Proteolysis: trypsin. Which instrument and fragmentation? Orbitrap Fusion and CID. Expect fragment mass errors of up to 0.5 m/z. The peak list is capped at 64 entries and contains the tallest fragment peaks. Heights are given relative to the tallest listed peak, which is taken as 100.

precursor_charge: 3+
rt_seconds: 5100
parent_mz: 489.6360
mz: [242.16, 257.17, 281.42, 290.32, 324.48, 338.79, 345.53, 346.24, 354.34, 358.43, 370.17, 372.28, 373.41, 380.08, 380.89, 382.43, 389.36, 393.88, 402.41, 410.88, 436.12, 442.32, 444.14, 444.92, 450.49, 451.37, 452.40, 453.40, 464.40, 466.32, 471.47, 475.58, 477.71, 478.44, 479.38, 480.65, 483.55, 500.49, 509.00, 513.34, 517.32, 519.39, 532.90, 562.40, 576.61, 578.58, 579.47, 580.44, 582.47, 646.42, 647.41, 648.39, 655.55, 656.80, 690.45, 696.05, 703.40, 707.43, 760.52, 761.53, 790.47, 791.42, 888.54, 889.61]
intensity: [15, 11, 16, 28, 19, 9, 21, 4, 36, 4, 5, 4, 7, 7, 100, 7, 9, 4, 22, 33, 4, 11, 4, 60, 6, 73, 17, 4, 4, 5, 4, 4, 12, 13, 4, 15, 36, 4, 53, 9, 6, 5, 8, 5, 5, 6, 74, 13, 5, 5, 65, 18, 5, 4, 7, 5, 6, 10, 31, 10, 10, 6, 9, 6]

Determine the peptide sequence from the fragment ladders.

At charge 3+, a precursor m/z of 489.6360 gives a neutral mass of 1465.886 Da.

y series, read from the C-terminus, beginning at water plus a proton (19.018):
y1 451.37: +432.35 = K(+304.21)
y2 579.47: +128.10 = Q
y3 707.43: +127.96 = Q
How far from the last y ion to MH+? 759.46 = an unresolved gap

Here is the b series, read from the N-terminus and starting from a proton (1.007):
b2 519.39: +518.38 = perhaps D + V, or L/I + T, after taking off the terminal +304.21 (order unknown)
b3 647.41: +128.02 = Q
b4 760.52: +113.11 = L/I
b5 888.54: +128.02 = Q
(MH+ - H2O) less the final b ion: 560.34 = perhaps K(+304.21) + Q (order unknown)

Putting the steps together: <gap 518.38>QLQQK(+304.21). This is not a full sequence. L stands for leucine or isoleucine, which have the same mass.

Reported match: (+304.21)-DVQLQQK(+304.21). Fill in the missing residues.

- (+304.21)-DV: calculated 518.303, observed 518.38
Calculated mass 1465.875 Da; observed 1465.886 Da.

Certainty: fairly confident, 95%
Peak labels: 290.32 = y2^2; 324.48 = b3^2; 354.34 = y3^2; 380.89 = b4^2; 410.88 = y4^2; 444.92 = b5^2; 451.37 = y1; 452.40 = y1 M+1; 509.00 = b6^2; 519.39 = b2; 562.40 = y2-17; 579.47 = y2; 580.44 = y2 M+1; 647.41 = b3; 648.39 = b3 M+1; 690.45 = y3-17; 707.43 = y3; 760.52 = b4; 761.53 = b4 M+1; 888.54 = b5; 889.61 = b5 M+1